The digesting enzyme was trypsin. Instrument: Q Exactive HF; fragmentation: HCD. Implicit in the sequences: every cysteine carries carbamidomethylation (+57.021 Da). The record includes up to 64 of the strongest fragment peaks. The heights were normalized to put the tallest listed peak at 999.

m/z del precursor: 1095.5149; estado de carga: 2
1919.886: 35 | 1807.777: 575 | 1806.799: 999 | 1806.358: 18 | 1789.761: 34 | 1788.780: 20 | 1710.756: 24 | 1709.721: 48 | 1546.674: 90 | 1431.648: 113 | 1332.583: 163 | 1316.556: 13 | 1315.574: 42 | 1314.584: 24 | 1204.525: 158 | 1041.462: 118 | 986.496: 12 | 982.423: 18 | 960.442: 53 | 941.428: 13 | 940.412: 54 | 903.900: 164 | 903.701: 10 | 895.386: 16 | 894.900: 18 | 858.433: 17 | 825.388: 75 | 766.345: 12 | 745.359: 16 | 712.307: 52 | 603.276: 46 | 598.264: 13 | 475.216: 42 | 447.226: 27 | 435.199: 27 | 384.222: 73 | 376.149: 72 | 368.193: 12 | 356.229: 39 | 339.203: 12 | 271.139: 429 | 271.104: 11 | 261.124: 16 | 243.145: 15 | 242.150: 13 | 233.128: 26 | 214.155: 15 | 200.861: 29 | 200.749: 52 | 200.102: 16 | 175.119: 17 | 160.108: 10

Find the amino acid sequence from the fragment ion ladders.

Precursor m/z 1095.5149, charge 2+, neutral mass 2189.015 Da.

y fragments, read from the C-terminus, starting with one water and one proton (19.018):
y1 175.119: +156.101 = R
y3 435.199: +260.080 = possibly E + M
y4 598.264: +163.065 = Y
y5 712.307: +114.043 = N
y6 825.388: +113.081 = L/I
y7 940.412: +115.024 = D
y8 1041.462: +101.050 = T
y9 1204.525: +163.063 = Y
y10 1332.583: +128.058 = Q
y11 1431.648: +99.065 = V
y12 1546.674: +115.026 = D
y13 1709.721: +163.047 = Y
Going from the last y ion to the whole peptide (MH+): 480.30 = an unread stretch

For the b series, read from the N-terminus and start from a proton (1.007):
b ion 271.139: +270.132 = possibly N + R
b ion 384.222: +113.083 = L/I
b ion 858.433: +474.211 = an unread stretch
b ion 986.496: +128.063 = Q

Joining the ladders at b 384.222 and y 1709.721: 97.09 = P

These singly charged ions give only part of the sequence: (270.132 Da)LPYDVQYTDLNY(260.080 Da)R. Any L could be I.

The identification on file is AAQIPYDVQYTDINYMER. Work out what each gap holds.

AAQ accounts for the 270.132 gap (calc. 270.133).
ME accounts for the 260.080 gap (calc. 260.083).
Total: 2189.010 Da calculated, 2189.015 Da from the precursor.

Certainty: very strong
Peak identities:
* 175.119 = y1
* 200.102 = int AQ
* 214.155 = int QI-CO
* 233.128 = int PY-CO
* 242.150 = int QI
* 243.145 = a3
* 261.124 = int PY
* 271.139 = b3
* 339.203 = int QIP
* 356.229 = a4
* 376.149 = int PYD
* 384.222 = b4
* 435.199 = y3
* 475.216 = int PYDV
* 598.264 = y4
* 603.276 = int PYDVQ
* 712.307 = y5
* 825.388 = y6
* 858.433 = b8
* 894.900 = y14-H2O^2
* 895.386 = y14-NH3^2
* 903.900 = y14^2
* 940.412 = y7
* 960.442 = y15^2
* 986.496 = b9
* 1041.462 = y8
* 1204.525 = y9
* 1314.584 = y10-H2O
* 1315.574 = y10-NH3
* 1332.583 = y10
* 1431.648 = y11
* 1546.674 = y12
* 1709.721 = y13
* 1788.780 = y14-H2O
* 1789.761 = y14-NH3
* 1806.799 = y14
* 1919.886 = y15